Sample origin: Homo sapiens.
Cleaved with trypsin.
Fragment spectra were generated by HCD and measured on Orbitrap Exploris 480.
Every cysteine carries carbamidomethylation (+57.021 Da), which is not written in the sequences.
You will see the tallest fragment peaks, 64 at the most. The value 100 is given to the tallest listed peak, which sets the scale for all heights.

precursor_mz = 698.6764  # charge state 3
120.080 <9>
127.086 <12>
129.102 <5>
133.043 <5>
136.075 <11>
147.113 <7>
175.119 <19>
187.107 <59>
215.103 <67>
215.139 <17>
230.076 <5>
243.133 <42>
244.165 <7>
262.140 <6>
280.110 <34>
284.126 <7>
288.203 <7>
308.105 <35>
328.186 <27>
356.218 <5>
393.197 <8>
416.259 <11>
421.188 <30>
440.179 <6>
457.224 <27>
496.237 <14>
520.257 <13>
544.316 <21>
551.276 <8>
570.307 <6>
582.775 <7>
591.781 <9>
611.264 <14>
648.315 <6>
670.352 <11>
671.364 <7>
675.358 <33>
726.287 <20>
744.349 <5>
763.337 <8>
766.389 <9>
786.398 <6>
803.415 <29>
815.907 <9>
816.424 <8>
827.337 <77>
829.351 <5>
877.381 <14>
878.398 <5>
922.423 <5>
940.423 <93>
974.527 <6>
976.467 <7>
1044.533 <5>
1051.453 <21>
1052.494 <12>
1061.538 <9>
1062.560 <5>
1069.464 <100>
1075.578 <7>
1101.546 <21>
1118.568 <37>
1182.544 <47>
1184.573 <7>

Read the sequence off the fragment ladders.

Precursor record: m/z 698.6764 | charge 3+ | neutral mass 2093.007 Da.

y ions in order from the C-terminus, measured from water plus a proton (19.018):
y1 175.119: +156.101 = R
y2 288.203: +113.084 = L/I
y3 416.259: +128.056 = Q
y4 544.316: +128.057 = Q
y5 675.358: +131.042 = M
y6 803.415: +128.057 = Q
y7 974.527: +171.112 = K(+43.01)
y9 1118.568: +144.041 = possibly G + S
What remains between the final y ion and the whole peptide (MH+)? 975.45 = a gap that this step does not resolve

Take a proton (1.007) as the start and read the b series from the N-terminus:
b2 308.105: +307.098 = possibly C(+57.02) + F
b3 421.188: +113.083 = L/I
b4 520.257: +99.069 = V
b? 648.315: +128.058 = possibly Q, or A + G
b? 763.337: +115.022 = D
b? 877.381: +114.044 = N

The complement of y 1118.568 lies 99.07 from b 877.381: V

Partial sequence: <gap 307.098>LV<gap 128.058>DNV<gap 144.041>K[Carbamyl]QMQQLR. L = Leu or Ile.

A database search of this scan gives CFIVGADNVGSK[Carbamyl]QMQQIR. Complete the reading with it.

307.098 = C[Carbamidomethyl]F (calculated 307.099)
128.058 = GA (calculated 128.059)
144.041 = GS (calculated 144.053)
Calculated mass 2093.015 Da; observed 2093.007 Da.

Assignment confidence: high, 90%
Peak labels: [(120.080, "imm. F"), (133.043, "a1"), (175.119, "y1"), (280.110, "a2"), (288.203, "y2"), (308.105, "b2"), (393.197, "a3"), (416.259, "y3"), (421.188, "b3"), (520.257, "b4"), (544.316, "y4"), (551.276, "y9-NH3^2"), (648.315, "b6"), (675.358, "y5"), (763.337, "b7"), (786.398, "y6-NH3"), (803.415, "y6"), (877.381, "b8"), (974.527, "y7"), (1044.533, "y8-NH3"), (1061.538, "y8"), (1101.546, "y9-NH3"), (1118.568, "y9")]